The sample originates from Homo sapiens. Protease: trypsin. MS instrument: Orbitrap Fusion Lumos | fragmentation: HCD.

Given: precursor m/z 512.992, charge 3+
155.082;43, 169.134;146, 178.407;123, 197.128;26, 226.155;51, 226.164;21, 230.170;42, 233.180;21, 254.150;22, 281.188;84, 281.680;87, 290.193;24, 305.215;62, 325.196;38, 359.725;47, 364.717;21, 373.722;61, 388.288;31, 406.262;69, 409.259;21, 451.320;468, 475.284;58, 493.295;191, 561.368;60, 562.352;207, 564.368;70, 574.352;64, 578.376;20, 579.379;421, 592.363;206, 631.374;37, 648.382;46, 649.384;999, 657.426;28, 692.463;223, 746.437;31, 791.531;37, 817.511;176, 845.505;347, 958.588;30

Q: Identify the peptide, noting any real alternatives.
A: [+304.2071]-TSVGPVIQK[+304.2071] (confidence 0.99)

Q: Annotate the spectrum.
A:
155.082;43 int GP, 169.134;146 int PV-CO, 178.407;123 unknown, 197.128;26 int PV, 226.155;51 unknown, 226.164;21 y1^2, 230.170;42 unknown, 233.180;21 unknown, 254.150;22 int VGP, 281.188;84 unknown, 281.680;87 y2-NH3^2, 290.193;24 y2^2, 305.215;62 whole tag, 325.196;38 unknown, 359.725;47 unknown, 364.717;21 unknown, 373.722;61 unknown, 388.288;31 unknown, 406.262;69 b1, 409.259;21 unknown, 451.320;468 y1, 475.284;58 b2-H2O, 493.295;191 b2, 561.368;60 y2-H2O, 562.352;207 y2-NH3, 564.368;70 a3, 574.352;64 b3-H2O, 578.376;20 unknown, 579.379;421 y2, 592.363;206 b3, 631.374;37 b4-H2O, 648.382;46 unknown, 649.384;999 b4, 657.426;28 unknown, 692.463;223 y3, 746.437;31 b5, 791.531;37 y4, 817.511;176 a6, 845.505;347 b6, 958.588;30 b7

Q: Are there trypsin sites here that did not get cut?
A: Count: 0.

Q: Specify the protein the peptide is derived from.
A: NADPH-dependent 3-demethoxyubiquinone 3-hydroxylase, mitochondrial (COQ7, Q99807), residues 77 to 85.

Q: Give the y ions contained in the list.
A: y1, y2, y3 and y4.